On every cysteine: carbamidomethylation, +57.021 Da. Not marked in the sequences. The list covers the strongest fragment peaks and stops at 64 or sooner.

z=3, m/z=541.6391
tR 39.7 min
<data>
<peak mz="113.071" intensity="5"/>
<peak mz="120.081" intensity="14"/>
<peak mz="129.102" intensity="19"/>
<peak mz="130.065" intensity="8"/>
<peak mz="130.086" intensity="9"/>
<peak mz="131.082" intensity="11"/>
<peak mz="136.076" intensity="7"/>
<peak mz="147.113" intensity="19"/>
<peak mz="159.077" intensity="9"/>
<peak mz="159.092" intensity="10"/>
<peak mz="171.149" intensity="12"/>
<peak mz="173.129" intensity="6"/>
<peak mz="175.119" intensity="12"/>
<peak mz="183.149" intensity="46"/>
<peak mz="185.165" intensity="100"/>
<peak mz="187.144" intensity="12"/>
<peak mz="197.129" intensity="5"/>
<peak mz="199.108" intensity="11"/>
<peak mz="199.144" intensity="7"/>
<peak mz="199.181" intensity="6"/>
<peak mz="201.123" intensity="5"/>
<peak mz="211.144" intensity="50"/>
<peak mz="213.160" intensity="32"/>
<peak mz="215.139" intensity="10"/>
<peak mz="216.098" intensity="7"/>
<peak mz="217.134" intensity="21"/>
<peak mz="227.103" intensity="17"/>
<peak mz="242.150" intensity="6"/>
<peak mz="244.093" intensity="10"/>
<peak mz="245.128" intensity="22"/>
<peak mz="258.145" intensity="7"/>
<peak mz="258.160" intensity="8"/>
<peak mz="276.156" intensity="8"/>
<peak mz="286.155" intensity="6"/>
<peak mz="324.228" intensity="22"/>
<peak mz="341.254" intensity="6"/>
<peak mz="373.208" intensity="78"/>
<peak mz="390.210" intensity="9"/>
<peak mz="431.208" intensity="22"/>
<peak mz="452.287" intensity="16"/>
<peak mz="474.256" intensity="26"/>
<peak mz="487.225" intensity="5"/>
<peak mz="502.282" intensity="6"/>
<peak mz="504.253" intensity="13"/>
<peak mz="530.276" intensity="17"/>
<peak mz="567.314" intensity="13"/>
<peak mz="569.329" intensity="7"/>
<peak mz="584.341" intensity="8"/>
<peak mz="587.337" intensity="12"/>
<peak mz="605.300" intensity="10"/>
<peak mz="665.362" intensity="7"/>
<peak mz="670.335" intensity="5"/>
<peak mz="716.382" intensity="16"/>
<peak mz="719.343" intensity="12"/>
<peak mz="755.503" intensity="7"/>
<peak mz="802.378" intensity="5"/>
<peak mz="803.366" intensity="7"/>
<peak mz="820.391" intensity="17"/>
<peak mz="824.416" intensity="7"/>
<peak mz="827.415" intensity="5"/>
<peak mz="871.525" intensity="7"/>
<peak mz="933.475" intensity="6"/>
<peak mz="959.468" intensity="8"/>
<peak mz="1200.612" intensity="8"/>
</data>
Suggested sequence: LVPLLQDQELTPEK - 99%
Elemental formula: C73H123N17O24 | Calculated monoisotopic mass: 1621.8927 Da | Precursor error: +1.7 ppm | Cleavages seen: 9 of 13 | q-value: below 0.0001 | Source protein: Lipoprotein (VSAL_I2040, B6EHR3) | Protein positions: 291-304 | Species: Aliivibrio salmonicida | Measured neutral mass: 1621.895 Da | Stretches of unproven order: L1-V2, P3-L4, L5-Q6, D7-Q8
Assignments: 129.102 (y1-H2O) | 130.086 (y1-NH3) | 147.113 (y1) | 185.165 (a2) | 213.160 (b2) | 258.145 (y2-H2O) | 276.156 (y2) | 324.228 (internal PLL) | 373.208 (y3) | 452.287 (internal PLLQ) | 474.256 (y4) | 567.314 (internal PLLQD) | 569.329 (y5-H2O) | 587.337 (y5) | 716.382 (y6) | 827.415 (y7-NH3) | 959.468 (y8) | 1200.612 (y10)
Probable co-eluting peptide: GTPFWVITNTNTNR, charge 3, m/z 540.94; its peaks: 159.077 (b2) | 175.119 (y1) | 390.210 (y3) | 504.253 (y4) | 605.300 (y5) | 719.343 (y6) | 820.391 (y7) | 933.475 (y8)

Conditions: This sample is of Aliivibrio salmonicida LFI1238 origin. Sample details: strain: LFI1238; medium: minimal medium with 1% beta-chitin as sole carbon source; time: mid-exponential phase. enzyme=trypsin. Spectra from Q Exactive, fragmentation method HCD.